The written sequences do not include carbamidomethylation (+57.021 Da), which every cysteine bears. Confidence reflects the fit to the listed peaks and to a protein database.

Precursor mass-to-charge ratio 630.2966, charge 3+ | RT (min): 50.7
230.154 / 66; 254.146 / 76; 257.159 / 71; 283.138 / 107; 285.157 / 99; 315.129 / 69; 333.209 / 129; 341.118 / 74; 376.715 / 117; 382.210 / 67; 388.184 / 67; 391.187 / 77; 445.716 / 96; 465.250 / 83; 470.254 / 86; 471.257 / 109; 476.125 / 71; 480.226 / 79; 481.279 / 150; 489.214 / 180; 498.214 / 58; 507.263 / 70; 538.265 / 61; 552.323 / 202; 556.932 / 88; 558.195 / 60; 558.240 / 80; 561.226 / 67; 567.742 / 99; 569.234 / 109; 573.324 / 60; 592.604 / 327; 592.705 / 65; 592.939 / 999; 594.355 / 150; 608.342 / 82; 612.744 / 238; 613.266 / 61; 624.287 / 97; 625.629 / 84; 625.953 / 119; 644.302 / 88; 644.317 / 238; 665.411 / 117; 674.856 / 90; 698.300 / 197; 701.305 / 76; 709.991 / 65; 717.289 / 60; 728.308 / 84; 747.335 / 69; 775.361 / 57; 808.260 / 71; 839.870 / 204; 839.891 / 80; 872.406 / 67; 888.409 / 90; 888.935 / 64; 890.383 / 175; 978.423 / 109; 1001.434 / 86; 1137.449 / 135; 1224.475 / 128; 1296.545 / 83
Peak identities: 470.254 (y(3)), 644.317 (y(5)), 775.361 (y(6)), 388.184 (y(6)(2+)), 890.383 (y(7)), 489.214 (y(8)(2+)), 1137.449 (y(9)), 569.234 (y(9)(2+)), 1224.475 (y(10)), 612.744 (y(10)(2+)), 747.335 (y(13)(2+)), 839.870 (y(16)(2+)), 888.409 (y(17)(2+)), 592.604 (y(17)(3+)), 594.355 (b(7)), 665.411 (b(8)), 624.287 (precursor-H2O(3+)), 285.157 (int. GGAV), 382.210 (int. PGGAV), 481.279 (int. PGGAVV), 498.214 (int. SSHW)
Candidate peptides: {"LPGGAVVASCSDMSSHWK": "99%"}
Modified residues: only the fixed ones | Protein: Gastric mucin (MUC5AC, O97867) | Residues: 434-451

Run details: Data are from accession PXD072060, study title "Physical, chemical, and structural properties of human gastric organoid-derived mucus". Species in the dataset: Homo sapiens and Sus scrofa domesticus. Peptides were generated by digestion with trypsin. These spectra were measured on Bruker Daltonics timsTOF series.